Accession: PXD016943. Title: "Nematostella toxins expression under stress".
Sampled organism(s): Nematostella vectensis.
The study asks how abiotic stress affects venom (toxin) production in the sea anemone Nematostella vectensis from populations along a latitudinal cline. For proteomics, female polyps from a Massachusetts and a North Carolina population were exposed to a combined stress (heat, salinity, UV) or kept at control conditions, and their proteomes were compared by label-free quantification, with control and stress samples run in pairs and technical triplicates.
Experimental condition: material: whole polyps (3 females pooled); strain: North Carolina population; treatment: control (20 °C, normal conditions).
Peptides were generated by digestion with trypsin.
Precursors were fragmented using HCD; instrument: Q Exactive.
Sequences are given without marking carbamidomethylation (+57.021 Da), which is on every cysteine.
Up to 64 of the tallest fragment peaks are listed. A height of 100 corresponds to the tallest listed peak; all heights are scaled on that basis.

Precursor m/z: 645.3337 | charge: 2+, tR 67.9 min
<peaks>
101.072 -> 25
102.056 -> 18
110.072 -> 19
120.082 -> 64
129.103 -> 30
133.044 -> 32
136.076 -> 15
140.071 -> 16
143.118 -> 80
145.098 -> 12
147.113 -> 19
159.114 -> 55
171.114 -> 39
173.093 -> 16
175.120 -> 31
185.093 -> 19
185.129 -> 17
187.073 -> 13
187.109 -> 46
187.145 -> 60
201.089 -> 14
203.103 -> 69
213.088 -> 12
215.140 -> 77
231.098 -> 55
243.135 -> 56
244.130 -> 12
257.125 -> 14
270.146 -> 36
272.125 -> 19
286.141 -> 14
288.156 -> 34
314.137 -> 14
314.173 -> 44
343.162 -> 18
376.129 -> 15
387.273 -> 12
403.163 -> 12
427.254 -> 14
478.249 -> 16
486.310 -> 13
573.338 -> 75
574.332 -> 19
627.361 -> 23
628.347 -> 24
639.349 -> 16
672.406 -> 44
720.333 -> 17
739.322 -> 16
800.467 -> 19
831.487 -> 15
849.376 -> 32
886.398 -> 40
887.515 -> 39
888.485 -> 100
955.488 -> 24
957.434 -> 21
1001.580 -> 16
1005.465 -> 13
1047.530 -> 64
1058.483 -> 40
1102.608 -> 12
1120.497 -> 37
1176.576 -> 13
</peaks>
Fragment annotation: 175.120 = y1 | 387.273 = y3 | 573.338 = y5 | 672.406 = y6 | 800.467 = y7 | 1047.530 = y9 | 1176.576 = y10 | 243.135 = b2 | 403.163 = b3 | 215.140 = a2 | 286.141 = internal VGE | 376.129 = internal CSQ | 101.072 = immonium Q | 102.056 = immonium E | 133.044 = immonium C(cam)
Potential peptides:
* IECSQVGEVLR [very high]
PTMs: only the fixed ones | Calculated monoisotopic mass: 1288.6445 Da | Precursor mass error: +6.4 ppm | Share of listed intensity explained: 26% | Residues the ladder does not order: G7-E8, V9-L10